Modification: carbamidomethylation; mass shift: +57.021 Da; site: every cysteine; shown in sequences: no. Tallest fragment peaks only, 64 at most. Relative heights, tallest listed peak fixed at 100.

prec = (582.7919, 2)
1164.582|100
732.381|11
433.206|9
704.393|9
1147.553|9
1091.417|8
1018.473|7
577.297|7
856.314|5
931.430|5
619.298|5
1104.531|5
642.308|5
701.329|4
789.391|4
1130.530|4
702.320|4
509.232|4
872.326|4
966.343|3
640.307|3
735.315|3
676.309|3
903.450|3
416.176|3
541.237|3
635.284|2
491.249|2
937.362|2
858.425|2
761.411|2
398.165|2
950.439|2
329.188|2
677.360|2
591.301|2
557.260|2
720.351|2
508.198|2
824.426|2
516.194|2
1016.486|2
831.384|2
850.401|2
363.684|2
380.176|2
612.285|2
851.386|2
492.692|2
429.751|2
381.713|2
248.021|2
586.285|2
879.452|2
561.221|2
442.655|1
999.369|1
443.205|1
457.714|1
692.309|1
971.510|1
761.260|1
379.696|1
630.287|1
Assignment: REFWLGNDK (0.90)
PTMs: none; Molecular formula: C53H77N15O15; Calculated mass: 1163.5724 Da; Explained intensity: 50%; Stretches of unproven order: R1-E2, F3-W4
Peak assignments: 416.18 y4-NH3+, 433.21 y4+, 591.30 a4+, 619.30 b4+, 732.38 b5+, 761.41 a6+, 789.39 b6+, 879.45 y7+, 903.45 b7+, 1018.47 b8+, 1164.58 precursor+

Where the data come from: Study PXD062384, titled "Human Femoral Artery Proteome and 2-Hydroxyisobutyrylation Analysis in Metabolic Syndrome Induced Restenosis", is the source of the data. The sample under study is from Homo sapiens. Proteins were proteolysed with trypsin. Mass spectrometer used: timsTOF Pro. Processing: isotope clusters collapsed and converted to charge 1; other peaks left as measured.